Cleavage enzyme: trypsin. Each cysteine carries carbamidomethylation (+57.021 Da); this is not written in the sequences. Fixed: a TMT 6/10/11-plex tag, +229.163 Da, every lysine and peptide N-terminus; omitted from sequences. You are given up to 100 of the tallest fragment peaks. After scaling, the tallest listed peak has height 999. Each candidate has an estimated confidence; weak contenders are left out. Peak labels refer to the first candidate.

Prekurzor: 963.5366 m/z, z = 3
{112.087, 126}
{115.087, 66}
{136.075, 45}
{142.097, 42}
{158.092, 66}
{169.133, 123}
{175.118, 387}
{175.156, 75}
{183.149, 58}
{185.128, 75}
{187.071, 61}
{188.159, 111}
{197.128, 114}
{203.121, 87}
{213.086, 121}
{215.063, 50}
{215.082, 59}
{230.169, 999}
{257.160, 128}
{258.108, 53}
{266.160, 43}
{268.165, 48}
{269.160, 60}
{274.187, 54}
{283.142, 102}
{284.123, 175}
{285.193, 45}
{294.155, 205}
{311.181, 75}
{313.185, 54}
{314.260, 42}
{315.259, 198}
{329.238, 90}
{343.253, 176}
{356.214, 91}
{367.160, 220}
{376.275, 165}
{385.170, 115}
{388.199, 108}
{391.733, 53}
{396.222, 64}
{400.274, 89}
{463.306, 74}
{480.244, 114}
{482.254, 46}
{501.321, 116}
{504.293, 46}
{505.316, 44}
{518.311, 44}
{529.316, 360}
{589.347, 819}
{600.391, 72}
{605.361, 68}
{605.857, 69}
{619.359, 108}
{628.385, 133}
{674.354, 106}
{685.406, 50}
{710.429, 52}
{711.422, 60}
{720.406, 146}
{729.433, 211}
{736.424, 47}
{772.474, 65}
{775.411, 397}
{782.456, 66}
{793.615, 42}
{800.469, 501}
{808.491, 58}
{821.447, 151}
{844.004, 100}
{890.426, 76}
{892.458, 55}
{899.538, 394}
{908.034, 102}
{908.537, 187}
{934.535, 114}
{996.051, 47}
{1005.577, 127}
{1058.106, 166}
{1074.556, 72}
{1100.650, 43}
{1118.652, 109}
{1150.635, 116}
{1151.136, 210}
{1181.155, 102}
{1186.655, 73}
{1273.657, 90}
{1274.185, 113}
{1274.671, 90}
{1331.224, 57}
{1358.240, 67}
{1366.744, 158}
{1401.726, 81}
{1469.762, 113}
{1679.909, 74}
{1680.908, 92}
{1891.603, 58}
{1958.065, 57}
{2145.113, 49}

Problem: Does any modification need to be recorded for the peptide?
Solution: No.

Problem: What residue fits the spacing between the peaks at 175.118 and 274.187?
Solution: Measured gap 99.069 versus residue mass 99.068: a match to valine (V).

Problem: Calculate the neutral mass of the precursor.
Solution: A neutral mass of 2887.588 Da follows from (m/z − 1.00728) × 3.

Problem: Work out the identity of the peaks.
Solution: 175.118 (y1) | 274.187 (y2) | 518.311 (y4) | 589.347 (y5) | 775.411 (y7) | 1074.556 (y10) | 1273.657 (y12) | 1469.762 (y14) | 1679.909 (y16) | 343.253 (b1) | 400.274 (b2) | 529.316 (b3) | 628.385 (b4) | 729.433 (b5) | 800.469 (b6) | 899.538 (b7) | 605.361 (b10^2) | 710.429 (b12^2) | 808.491 (b14^2) | 844.004 (b15^2) | 908.034 (b16^2) | 1150.635 (b21^2) | 158.092 (y1-NH3) | 257.160 (y2-NH3) | 388.199 (y3-NH3) | 711.422 (b5-H2O) | 782.456 (b6-H2O) | 315.259 (a1) | 501.321 (a3) | 600.391 (a4) | 772.474 (a6) | 169.133 (VP-CO internal) | 185.128 (LA internal) | 187.071 (GE internal) | 197.128 (VP internal) | 258.108 (ADA internal) | 268.165 (AVP internal) | 311.181 (PGR internal) | 313.185 (AQL internal) | 396.222 (PVAQ internal) | 112.087 (imm. R-NH3) | 230.169 (intact tag) | 605.857 (b10^2 13C) | 908.537 (b16^2 13C) | 1151.136 (b21^2 13C) | 1274.671 (y12 13C) | 1680.908 (y16 13C)

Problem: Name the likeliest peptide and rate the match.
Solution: LGEVTAVPGRPIPVAQLADADALMVR
Assignment confidence: very likely, 90%
Alternatives: none close

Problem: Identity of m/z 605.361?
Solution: The ion at m/z 605.361 is b10^2, corresponding to the first 10 residues (LGEVTAVPGR), charge 2+.

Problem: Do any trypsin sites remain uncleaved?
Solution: No, none.